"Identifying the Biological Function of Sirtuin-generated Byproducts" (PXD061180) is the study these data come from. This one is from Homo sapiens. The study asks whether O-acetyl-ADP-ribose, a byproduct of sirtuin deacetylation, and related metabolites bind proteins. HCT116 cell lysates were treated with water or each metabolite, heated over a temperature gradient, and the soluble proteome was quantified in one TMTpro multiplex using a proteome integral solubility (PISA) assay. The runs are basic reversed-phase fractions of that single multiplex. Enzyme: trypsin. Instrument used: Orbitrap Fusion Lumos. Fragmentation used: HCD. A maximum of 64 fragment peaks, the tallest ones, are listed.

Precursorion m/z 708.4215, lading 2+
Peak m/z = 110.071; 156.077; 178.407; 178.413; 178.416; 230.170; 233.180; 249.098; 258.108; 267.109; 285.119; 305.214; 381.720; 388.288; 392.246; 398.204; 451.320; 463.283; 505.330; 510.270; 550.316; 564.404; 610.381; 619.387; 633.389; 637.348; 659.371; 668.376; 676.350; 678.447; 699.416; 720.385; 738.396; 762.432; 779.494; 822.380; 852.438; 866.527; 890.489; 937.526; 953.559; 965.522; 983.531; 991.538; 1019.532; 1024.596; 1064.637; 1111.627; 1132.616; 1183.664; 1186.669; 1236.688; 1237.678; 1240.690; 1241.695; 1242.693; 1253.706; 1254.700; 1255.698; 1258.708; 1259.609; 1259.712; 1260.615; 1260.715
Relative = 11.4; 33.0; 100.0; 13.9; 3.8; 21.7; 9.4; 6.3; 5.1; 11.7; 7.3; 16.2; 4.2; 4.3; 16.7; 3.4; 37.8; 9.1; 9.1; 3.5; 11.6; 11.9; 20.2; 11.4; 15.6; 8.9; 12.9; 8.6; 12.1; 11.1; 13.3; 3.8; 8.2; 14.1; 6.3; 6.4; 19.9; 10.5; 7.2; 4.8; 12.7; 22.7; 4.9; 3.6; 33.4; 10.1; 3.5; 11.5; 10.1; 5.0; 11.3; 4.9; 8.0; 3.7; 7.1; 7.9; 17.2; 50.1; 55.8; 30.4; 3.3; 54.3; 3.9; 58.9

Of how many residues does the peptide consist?
The peptide has 8 residues.

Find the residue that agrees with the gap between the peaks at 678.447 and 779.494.
gap=101.047; residue=threonine (T); residue mass=101.048

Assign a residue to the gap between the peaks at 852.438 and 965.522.
Spacing 113.084 -> leucine or isoleucine (L/I), residue mass 113.084.

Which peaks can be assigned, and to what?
{"y1 +K[TMTpro]": 451.320, "y2 +L": 564.404, "y3 +N": 678.447, "y4 +T": 779.494, "y5 +S": 866.527, "y6 +S": 953.559, "y7 +A": 1024.596, "b1 +[TMTpro]-S": 392.246, "b2 +A": 463.283, "b3 +S": 550.316, "b4 +S": 637.348, "b5 +T": 738.396, "b6 +N": 852.438, "b7 +L": 965.522, "b5-H2O": 720.385, "a7": 937.526, "parent-H2O 2+": 699.416, "cleaved tag": 305.214}

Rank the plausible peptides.
[TMTpro]-SASSTNLK[TMTpro], probability 99%

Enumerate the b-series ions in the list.
b1, b2, b3, b4, b5, b6 and b7.

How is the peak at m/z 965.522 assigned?
m/z 965.522 represents b7, namely the first 7 residues (SASSTNL), charge 1+.

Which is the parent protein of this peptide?
Citrate synthase, mitochondrial (CS, O75390), residues 27 to 34.

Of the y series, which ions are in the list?
y1, y2, y3, y4, y5, y6 and y7.